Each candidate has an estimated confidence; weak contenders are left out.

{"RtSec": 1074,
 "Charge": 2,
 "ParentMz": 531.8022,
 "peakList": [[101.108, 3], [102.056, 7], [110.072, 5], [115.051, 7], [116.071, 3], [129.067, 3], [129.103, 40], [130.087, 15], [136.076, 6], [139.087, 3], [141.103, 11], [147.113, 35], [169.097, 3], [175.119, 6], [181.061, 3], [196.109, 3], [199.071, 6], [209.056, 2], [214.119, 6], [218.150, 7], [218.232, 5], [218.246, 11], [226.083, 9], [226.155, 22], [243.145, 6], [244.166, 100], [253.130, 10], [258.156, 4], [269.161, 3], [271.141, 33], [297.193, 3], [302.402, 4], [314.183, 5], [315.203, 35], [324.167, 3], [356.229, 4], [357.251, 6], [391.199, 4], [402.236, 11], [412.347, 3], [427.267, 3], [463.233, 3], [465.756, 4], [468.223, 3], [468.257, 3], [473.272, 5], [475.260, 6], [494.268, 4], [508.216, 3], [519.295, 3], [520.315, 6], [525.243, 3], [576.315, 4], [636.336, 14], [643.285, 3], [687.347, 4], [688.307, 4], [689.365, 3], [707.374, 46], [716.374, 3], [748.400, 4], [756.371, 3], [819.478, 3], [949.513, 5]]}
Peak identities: immonium K at 101.108 | y1-H2O at 129.103 | y1-NH3 at 130.087 | immonium Y at 136.076 | y1 at 147.113 | y2 at 218.150 | y3-H2O at 297.193 | y3 at 315.203 | b2 at 356.229 | y4 at 402.236 | b3 at 427.267 | y5 at 473.272 | y8²⁺ at 475.260 | y6 at 636.336 | y7-H2O at 689.365 | y7 at 707.374 | b6 at 748.400 | y8 at 949.513
Call: LK[+114.0429]AYASPAK
Match confidence: 0.99
Alternative assignments: none in contention
Elemental formula: C48H79N13O14; Calculated mass: 1061.5869 Da; Mass error: +2.7 ppm; Explained intensity: 41%; Residues whose order the peaks leave open: none

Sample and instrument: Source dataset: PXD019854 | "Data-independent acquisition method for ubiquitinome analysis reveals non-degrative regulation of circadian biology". Taxonomy: Homo sapiens. The sample: strain: U2OS; material: cells; treatment: MG132 (proteasome inhibitor); dose: 10 µM; time: 4 h; medium: DMEM with 10% fetal bovine serum; extract: diGly (K-ε-GG) antibody enrichment; fraction: pool P1. Peptides were generated by digestion with trypsin. The fragmentation method was HCD, and the measurements were made on Q Exactive.